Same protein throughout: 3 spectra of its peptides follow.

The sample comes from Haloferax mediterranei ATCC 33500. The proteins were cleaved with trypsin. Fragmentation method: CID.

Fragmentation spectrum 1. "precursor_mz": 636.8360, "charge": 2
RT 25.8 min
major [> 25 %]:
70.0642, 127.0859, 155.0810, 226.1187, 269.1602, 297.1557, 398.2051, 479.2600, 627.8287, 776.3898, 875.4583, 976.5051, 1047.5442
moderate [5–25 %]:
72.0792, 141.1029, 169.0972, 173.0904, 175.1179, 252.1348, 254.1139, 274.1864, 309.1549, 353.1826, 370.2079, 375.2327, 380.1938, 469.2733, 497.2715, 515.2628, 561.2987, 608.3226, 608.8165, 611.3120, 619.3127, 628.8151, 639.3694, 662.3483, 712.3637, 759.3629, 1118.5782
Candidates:
1) GPAATVNTGETVR: 0.99
Peak annotations:
175.1179	y1
274.1864	y2
375.2327	y3
561.2987	y5
662.3483	y6
776.3898	y7
875.4583	y8
976.5051	y9
1047.5442	y10
1118.5782	y11
608.3226	y12^2
155.0810	b2
226.1187	b3
297.1557	b4
398.2051	b5
497.2715	b6
611.3120	b7
712.3637	b8
759.3629	y7-NH3
515.2628	y10-H2O^2
380.1938	b5-H2O
479.2600	b6-H2O
127.0859	a2
269.1602	a4
370.2079	a5
469.2733	a6
627.8287	prec-H2O^2
141.1029	int. PA-CO
169.0972	int. PA
173.0904	int. AT
70.0642	imm(P)
72.0792	imm(V)

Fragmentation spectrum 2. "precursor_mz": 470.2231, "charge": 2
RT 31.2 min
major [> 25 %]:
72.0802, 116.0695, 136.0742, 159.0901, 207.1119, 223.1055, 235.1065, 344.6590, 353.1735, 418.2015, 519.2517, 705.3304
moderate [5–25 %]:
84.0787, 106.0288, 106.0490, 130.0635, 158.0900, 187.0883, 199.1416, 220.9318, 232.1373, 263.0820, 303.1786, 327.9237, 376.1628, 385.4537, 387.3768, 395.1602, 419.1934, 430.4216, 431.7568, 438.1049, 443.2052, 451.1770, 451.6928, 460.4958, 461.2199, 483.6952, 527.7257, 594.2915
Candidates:
1) YAWTDAGR: 0.99
Peak annotations:
232.1373	y2
303.1786	y3
418.2015	y4
519.2517	y5
705.3304	y6
353.1735	y6^2
235.1065	b2
158.0900	y1-NH3
344.6590	y6-NH3^2
207.1119	a2
461.2199	prec-H2O^2
136.0742	imm(Y)
159.0901	imm(W)

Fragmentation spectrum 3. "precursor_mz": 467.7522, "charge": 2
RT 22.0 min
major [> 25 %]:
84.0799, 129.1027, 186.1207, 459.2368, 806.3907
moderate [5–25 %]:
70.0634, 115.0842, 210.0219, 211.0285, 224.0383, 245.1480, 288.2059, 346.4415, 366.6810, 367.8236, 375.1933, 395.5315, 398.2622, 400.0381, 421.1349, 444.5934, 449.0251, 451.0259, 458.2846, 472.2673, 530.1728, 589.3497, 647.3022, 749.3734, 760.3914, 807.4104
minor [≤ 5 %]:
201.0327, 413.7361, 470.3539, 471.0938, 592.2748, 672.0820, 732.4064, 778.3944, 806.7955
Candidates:
1) KGC[Carbamidomethyl]MAVIR: 0.98
Peak annotations:
288.2059	y2
589.3497	y5
749.3734	y6
375.1933	y6^2
806.3907	y7
186.1207	b2
647.3022	b6
760.3914	b7
366.6810	y6-NH3^2
459.2368	prec-NH3^2
84.0799	imm(K-NH3)

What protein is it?
Copper-containing nitrite reductase (aniA, I3R6L2).

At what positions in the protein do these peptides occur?
YAWTDAGR (243-250), GPAATVNTGETVR (251-263), KGCMAVIR (337-344).

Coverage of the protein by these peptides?
29 of 359 residues, which is 8%.